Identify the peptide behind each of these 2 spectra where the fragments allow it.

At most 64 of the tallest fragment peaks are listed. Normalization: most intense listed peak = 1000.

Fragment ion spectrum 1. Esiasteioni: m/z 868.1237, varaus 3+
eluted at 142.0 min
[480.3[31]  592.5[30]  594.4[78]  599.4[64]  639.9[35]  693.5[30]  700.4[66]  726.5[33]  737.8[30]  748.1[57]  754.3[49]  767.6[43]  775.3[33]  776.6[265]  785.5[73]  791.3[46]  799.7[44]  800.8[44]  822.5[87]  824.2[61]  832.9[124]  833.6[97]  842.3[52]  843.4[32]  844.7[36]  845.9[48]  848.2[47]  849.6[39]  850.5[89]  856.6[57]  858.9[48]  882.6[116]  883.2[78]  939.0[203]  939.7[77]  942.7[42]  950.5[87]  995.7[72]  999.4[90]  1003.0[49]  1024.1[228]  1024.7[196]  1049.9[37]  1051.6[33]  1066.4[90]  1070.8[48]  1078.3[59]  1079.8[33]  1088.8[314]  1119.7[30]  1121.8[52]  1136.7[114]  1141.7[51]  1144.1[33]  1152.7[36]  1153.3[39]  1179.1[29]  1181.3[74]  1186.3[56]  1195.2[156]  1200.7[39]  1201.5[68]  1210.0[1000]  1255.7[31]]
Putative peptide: AIGGQEGLLVLGTDHAAEAVTGFFTK
Reliability: near certain
Matched peaks: 599.4 y5 | 700.4 y6 | 999.4 y9 | 1141.7 y11 | 748.1 y14²⁺ | 776.6 y15²⁺ | 832.9 y16²⁺ | 882.6 y17²⁺ | 939.0 y18²⁺ | 995.7 y19²⁺ | 1024.1 y20²⁺ | 1088.8 y21²⁺ | 1152.7 y22²⁺ | 1181.3 y23²⁺ | 1210.0 y24²⁺ | 726.5 b8 | 1051.6 b11 | 822.5 b9-NH3

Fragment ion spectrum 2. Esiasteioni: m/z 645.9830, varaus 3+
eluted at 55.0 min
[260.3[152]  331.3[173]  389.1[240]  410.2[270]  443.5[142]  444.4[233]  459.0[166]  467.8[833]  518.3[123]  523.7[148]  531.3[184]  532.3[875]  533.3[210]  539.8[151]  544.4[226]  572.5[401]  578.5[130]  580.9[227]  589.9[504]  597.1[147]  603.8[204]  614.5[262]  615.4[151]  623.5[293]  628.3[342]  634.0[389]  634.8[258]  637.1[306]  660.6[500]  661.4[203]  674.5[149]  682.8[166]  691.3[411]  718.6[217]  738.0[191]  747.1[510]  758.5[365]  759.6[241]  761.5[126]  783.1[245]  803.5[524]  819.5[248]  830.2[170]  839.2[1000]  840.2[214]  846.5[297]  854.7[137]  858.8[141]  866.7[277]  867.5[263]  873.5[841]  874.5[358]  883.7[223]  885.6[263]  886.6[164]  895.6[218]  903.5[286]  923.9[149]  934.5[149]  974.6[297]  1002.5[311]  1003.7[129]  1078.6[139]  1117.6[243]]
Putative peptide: (cam)-LPHGTQQDEDDAQLALK
Reliability: toss-up
Close rivals: LPH(cam)GTQQDEDDAQLALK - long shot
The fragments leave the site open.
Matched peaks, taking the likeliest candidate: 260.3 y2 | 331.3 y3 | 444.4 y4 | 572.5 y5 | 758.5 y7 | 873.5 y8 | 1002.5 y9 | 1117.6 y10 | 623.5 y11²⁺ | 883.7 y16²⁺ | 691.3 b6 | 819.5 b7 | 934.5 b8 | 467.8 b8²⁺ | 532.3 b9²⁺ | 589.9 b10²⁺ | 682.8 b12²⁺ | 747.1 b13²⁺ | 803.5 b14²⁺ | 839.2 b15²⁺ | 895.6 b16²⁺ | 580.9 b10-H2O²⁺ | 738.0 y13²⁺ or b13-H2O²⁺ | 874.5 y8 M+1 | 1003.7 y9 M+1

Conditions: The specimen is from Bacillus subtilis subsp. subtilis str. 168. Sample details: strain: 168 trp+; material: cells; extract: trypsin digest; method: LTQ Orbitrap Elite, CID. The peptides come from proteins digested with trypsin. Fragmentation | CID. Expect fragment mass errors of up to 0.5 m/z.